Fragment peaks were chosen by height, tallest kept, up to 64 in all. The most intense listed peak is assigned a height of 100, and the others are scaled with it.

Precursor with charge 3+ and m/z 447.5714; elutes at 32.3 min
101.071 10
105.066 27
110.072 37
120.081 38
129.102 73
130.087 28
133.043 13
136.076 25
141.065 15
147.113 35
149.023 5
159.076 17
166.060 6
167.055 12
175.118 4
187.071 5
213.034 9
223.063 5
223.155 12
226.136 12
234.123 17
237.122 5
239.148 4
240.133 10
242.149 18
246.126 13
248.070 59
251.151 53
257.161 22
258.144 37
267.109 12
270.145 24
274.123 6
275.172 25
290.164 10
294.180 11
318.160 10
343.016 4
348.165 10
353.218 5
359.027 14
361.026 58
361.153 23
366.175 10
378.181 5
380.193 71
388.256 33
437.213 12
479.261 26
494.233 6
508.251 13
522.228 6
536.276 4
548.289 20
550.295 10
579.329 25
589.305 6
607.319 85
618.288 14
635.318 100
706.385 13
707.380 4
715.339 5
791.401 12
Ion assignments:
ion	m/z
y1 +K	147.113
y2 +Q	275.172
y3 +L	388.256
y4 +C[Carbamidomethyl]	548.289
y5 +S	635.318
y5++	318.160
y7 +GV	791.401
b2 +LH	251.151
b3 +E	380.193
b4 +V	479.261
b4++	240.133
b5 +A	550.295
b6 +G	607.319
b7 +V	706.385
y1-H2O	129.102
y1-NH3	130.087
y2-H2O	257.161
y2-NH3	258.144
y5-NH3	618.288
b6-H2O	589.305
a2	223.155
a6	579.329
int. LQ	242.149
int. C[Carbamidomethyl]L-CO	246.126
int. SC[Carbamidomethyl]	248.070
int. HE	267.109
int. C[Carbamidomethyl]L	274.123
int. HEV-H2O	348.165
int. SC[Carbamidomethyl]L	361.153
int. HEV	366.175
int. HEVA	437.213
imm Q	101.071
imm H	110.072
imm C(cam)	133.043
Putative peptide: LHEVAGVSC[Carbamidomethyl]LQK - confident
Modified residues: carbamidomethylation on C9 | Chemical formula: C57H97N17O18S | Intensity explained: 71% | Backbone bonds with an ion: 10 of 11 | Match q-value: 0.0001 | Organism: Dreissena polymorpha | Order not shown by the fragments: L1-H2

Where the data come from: Species of origin: Dreissena polymorpha. The peptides come from proteins digested with trypsin. These spectra were measured on Q Exactive HF.